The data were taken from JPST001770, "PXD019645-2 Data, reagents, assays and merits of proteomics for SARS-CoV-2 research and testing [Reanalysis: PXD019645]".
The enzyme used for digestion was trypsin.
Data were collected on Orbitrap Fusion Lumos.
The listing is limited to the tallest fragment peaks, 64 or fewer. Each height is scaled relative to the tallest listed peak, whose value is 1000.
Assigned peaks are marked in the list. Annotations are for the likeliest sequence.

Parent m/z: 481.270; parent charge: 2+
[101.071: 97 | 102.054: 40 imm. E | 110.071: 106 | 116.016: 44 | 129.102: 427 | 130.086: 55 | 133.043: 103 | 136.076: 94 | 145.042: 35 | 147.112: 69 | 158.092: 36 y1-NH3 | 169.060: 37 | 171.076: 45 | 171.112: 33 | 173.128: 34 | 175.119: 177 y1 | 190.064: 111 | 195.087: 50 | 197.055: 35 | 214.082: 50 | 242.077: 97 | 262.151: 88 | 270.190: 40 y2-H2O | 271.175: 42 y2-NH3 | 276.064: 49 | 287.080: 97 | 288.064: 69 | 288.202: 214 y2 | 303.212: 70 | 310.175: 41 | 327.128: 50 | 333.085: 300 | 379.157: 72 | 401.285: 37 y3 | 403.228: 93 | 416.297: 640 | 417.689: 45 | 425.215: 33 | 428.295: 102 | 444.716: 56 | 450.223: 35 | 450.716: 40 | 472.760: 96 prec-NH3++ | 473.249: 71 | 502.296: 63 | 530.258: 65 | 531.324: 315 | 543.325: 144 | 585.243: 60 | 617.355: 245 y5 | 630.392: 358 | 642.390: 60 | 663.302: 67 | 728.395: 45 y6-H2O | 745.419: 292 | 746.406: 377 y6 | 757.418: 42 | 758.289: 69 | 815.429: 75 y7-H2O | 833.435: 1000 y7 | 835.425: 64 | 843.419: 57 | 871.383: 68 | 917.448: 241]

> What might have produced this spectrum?
KSESEILR 99%

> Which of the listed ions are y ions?
y1, y2, y3, y5, y6 and y7.

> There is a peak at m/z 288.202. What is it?
That peak, m/z 288.202, is y2: the last 2 residues (LR), charge 1+.